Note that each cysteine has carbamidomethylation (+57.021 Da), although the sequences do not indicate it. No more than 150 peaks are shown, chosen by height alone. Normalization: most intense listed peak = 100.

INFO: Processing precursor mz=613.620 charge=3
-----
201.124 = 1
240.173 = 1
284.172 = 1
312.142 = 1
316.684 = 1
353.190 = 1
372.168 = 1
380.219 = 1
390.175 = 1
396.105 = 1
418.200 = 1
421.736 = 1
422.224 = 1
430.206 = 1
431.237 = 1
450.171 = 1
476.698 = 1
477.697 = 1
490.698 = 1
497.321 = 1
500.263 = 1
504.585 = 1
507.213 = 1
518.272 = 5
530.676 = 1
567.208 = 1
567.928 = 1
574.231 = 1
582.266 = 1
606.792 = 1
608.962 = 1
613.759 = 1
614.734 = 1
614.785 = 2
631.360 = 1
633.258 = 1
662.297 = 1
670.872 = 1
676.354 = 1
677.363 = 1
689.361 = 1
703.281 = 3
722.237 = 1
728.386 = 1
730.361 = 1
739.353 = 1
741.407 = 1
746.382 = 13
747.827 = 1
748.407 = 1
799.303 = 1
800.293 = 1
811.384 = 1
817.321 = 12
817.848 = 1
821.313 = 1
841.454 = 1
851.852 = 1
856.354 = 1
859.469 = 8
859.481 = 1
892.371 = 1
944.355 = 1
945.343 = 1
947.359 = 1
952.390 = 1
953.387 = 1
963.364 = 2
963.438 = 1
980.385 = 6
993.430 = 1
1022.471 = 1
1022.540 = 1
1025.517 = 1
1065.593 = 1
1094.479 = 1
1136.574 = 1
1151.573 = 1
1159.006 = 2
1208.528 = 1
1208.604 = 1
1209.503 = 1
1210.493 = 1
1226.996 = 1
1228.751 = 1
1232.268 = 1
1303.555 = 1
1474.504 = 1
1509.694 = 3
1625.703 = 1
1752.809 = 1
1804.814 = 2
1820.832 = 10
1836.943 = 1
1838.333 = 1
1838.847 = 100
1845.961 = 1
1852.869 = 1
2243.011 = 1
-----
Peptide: K(+86.04)DDEENYLDLFSHK
Posterior probability: 0.40
Also possible: other (confidence 0.60)
Assigned peaks:
* 284.17 = y2
* 518.27 = y4
* 631.36 = y5
* 746.38 = y6
* 859.47 = y7
* 1022.54 = y8
* 1136.57 = y9
* 1509.69 = y12
* 574.23 = b4
* 703.28 = b5
* 817.32 = b6
* 980.39 = b7
* 490.70 = b7++
* 353.19 = y3-H2O
* 500.26 = y4-H2O
* 841.45 = y7-H2O
* 799.30 = b6-H2O
* 800.29 = b6-NH3
* 963.36 = b7-NH3
* 1303.56 = b10-H2O
* 952.39 = a7
* 1838.85 = prec
* 372.17 = int FSH

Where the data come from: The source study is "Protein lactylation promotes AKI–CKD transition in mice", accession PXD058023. Source organism: Mus musculus. Sample conditions: material: kidney. Proteolytic enzyme: trypsin. Tandem mass spectra were obtained on timsTOF Pro. Charge deconvolution was applied to those fragments whose charge was readable.